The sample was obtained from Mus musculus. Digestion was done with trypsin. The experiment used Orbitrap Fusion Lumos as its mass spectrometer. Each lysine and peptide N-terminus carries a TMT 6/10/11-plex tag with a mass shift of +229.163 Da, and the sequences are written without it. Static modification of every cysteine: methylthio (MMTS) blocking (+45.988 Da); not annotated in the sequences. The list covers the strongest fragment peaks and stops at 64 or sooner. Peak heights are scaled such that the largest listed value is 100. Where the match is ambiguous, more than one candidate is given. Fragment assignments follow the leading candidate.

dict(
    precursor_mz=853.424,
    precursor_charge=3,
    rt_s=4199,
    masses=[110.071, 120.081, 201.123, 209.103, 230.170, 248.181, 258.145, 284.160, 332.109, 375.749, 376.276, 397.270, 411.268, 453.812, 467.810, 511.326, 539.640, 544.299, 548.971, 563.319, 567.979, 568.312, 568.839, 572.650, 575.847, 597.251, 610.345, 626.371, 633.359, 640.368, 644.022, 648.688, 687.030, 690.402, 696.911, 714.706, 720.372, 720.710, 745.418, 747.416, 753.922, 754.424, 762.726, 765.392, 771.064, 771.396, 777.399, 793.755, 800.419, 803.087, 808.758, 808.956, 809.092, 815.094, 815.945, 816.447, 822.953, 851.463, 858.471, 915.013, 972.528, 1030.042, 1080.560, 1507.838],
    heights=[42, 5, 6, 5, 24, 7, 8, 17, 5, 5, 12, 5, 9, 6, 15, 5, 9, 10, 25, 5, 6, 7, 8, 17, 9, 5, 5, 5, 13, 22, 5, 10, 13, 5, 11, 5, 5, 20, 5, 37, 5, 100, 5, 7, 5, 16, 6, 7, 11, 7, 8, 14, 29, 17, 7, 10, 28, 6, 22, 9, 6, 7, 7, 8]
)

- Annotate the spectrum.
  {"375.749": "b2++ +YK", "411.268": "b3++ +A", "467.810": "b4++ +I", "511.326": "b5++ +S", "575.847": "b6++ +E", "640.368": "b7++ +E", "696.911": "b8++ +L", "1507.838": "b9 +D", "754.424": "b9++", "822.953": "b10++ +H", "858.471": "b11++ +A", "915.013": "b12++ +L", "745.418": "b9-H2O++", "110.071": "imm(H)", "230.170": "whole tag"}

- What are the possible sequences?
  YKAISEELDHALNDM[Oxidation]TSM[Oxidation]
Probability correct: 99%